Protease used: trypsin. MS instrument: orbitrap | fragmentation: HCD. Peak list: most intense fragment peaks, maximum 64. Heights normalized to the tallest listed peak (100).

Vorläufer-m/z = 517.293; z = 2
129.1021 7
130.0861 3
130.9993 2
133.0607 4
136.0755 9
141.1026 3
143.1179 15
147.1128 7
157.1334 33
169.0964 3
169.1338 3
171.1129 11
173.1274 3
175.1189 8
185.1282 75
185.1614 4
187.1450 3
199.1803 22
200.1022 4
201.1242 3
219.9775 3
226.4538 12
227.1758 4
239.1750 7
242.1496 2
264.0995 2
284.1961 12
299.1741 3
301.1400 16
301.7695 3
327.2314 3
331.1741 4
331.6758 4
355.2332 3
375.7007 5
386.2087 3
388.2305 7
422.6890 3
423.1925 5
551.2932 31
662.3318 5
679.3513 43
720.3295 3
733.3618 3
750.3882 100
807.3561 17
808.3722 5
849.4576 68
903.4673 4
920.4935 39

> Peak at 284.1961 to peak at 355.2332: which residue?
The distance between the peaks is 71.0371, which fits the residue mass of alanine (A), 71.0371.

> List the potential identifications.
IAVAQYNVR (confidence 99%)

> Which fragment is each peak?
175.12: y1 | 388.23: y3 | 551.29: y4 | 679.35: y5 | 750.39: y6 | 375.70: y6 2+ | 849.46: y7 | 920.49: y8 | 185.13: b2 | 284.20: b3 | 355.23: b4 | 733.36: y6-NH3 | 903.47: y8-NH3 | 157.13: a2 | 143.12: AV-CO internal | 171.11: AV internal | 200.10: AQ internal | 242.15: AVA internal | 136.08: Y immonium